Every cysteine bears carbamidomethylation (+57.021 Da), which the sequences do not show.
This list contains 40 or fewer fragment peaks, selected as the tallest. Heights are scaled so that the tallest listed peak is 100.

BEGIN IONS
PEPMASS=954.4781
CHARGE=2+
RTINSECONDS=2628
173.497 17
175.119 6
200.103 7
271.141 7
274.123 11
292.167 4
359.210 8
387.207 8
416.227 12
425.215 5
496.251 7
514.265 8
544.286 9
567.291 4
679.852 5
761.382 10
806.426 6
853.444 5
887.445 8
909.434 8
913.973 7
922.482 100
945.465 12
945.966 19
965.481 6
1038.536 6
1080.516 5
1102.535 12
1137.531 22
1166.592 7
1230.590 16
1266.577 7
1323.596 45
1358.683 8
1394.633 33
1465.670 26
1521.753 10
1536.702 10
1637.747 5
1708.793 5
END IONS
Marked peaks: 175.119 is y1 | 887.445 is y7 | 1102.535 is y9 | 1230.590 is y10 | 1358.683 is y11 | 679.852 is y11^2+ | 1521.753 is y12 | 761.382 is y12^2+ | 853.444 is y14^2+ | 274.123 is b3 | 387.207 is b4 | 806.426 is b7 | 1038.536 is y9-CH4SO | 1166.592 is y10-CH4SO | 359.210 is a4 | 922.482 is parent-CH4SO^2+ | 945.465 is parent-H2O^2+ | 945.966 is parent-NH3^2+
Peptide candidates:
1. AMAIYKQSQHM[+15.9949]TEVVR: firm
Elemental formula: C81H134N24O25S2
Theoretical neutral mass: 1906.9393 Da
Error: +1.2 ppm
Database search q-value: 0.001
Protein match: Cellular tumor antigen p53 (TP53, P04637)
Neutral mass: 1906.942 Da
Residues the ladder does not order: A1-M2, S8-Q9, H10-V15

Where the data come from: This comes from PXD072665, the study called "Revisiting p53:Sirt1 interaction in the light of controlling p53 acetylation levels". In terms of species, the sample is from Homo sapiens. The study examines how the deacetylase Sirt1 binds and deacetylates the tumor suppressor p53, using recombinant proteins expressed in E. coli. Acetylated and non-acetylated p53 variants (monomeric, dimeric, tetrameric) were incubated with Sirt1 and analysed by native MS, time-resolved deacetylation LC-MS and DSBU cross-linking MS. Recombinant proteins cross-linked with DSBU (50-fold excess, 4 °C, 60 min) or incubated with NAD+; digested with trypsin/AspN or ArgC; nano-LC C18 120 min gradient; timsTOF Pro DDA-PASEF. Experimental condition: material: recombinant acetylated p53 with Sirt1; genotype: p53 wild type (tetrameric), acetylated by p300; treatment: Sirt1 deacetylation with NAD+; time: 0 min after Sirt1 addition; extract: ArgC digest. The digesting enzyme was trypsin. The fragmentation method was HCD.